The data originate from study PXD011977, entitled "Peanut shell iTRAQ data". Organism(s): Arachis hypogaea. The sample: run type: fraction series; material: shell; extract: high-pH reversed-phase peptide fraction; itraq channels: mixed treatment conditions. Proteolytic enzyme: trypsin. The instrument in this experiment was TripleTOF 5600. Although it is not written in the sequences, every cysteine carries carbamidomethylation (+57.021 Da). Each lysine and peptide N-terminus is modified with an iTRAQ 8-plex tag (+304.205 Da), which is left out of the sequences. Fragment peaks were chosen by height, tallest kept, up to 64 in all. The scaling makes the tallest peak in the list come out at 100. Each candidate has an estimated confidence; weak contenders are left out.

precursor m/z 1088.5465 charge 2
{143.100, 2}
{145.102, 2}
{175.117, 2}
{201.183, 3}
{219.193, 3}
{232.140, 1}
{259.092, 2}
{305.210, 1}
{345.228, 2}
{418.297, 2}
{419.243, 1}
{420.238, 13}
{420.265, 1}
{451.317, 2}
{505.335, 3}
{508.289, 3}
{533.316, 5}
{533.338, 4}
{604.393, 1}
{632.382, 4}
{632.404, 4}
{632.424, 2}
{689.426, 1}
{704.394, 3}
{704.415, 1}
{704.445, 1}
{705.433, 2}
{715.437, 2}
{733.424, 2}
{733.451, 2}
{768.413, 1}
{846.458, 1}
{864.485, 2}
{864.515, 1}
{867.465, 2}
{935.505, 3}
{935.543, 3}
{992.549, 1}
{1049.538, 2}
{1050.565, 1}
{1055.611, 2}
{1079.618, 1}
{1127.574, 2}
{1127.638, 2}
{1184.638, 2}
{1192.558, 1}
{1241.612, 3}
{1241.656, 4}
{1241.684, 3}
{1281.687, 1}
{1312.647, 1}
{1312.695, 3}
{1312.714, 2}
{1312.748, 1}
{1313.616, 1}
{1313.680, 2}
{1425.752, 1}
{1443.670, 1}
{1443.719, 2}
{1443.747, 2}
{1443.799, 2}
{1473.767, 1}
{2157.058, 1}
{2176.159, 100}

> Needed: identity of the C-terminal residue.
Arginine, i.e. R.

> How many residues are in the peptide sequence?
Length: 17 residues.

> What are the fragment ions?
mz,ion
420.238,b1
533.316,b2
632.382,b3
508.289,y4
935.505,b6
1241.612,y11
505.335,a2
864.485,b5
1443.719,y13
175.117,y1
733.451,b4
867.465,y7
1127.574,y9
715.437,b4-H2O
345.228,y3
604.393,a3
232.140,y2
992.549,b7
846.458,b5-H2O
704.415,y6
1312.647,y12
305.210,whole tag

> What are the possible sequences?
DLVTMAGGPYYPVYLGR, probability 0.99

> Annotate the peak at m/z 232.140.
m/z 232.140 is y2: the last 2 residues (GR), charge 1+.

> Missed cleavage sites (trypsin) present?
The peptide contains none.

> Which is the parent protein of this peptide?
Peroxidase (Ahy_B06g085187, A0A444YTT6), residues 130 to 146.

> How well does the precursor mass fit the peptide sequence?
The error is -25.6 ppm relative to the theoretical m/z of 1088.5743.